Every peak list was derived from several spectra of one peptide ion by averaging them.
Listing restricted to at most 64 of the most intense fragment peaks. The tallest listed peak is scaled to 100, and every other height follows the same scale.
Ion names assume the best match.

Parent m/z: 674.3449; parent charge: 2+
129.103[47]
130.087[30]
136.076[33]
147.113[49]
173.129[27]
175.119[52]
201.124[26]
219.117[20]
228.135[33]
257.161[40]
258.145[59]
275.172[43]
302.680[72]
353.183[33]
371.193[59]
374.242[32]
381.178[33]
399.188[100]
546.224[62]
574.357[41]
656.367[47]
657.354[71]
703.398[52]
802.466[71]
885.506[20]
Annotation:
- y1-H2O, 129.103
- y1-NH3, 130.087
- y1, 147.113
- internal SL-CO, 173.129
- internal SL, 201.124
- internal VQ, 228.135
- y2-H2O, 257.161
- y2-NH3, 258.145
- y2, 275.172
- a4, 371.193
- y3, 374.242
- b4-H2O, 381.178
- b4, 399.188
- b5, 546.224
- y5, 574.357
- y6, 703.398
- y7, 802.466
- y8-CH4SO, 885.506
Top hit: Q(pyro)SSLM(ox)VESLVQK - 99%
Elemental formula: C57H98N14O21S
Monoisotopic mass: 1346.6752 Da
Share of listed intensity explained: 72%
Cleavages seen: 7 of 11
Protein match: 5'-methylthioadenosine/S-adenosylhomocysteine nucleosidase (mtnN, P0AF12)
Protein positions: 217-228

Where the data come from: The biological source of the sample is Escherichia coli. Fragmentation: HCD.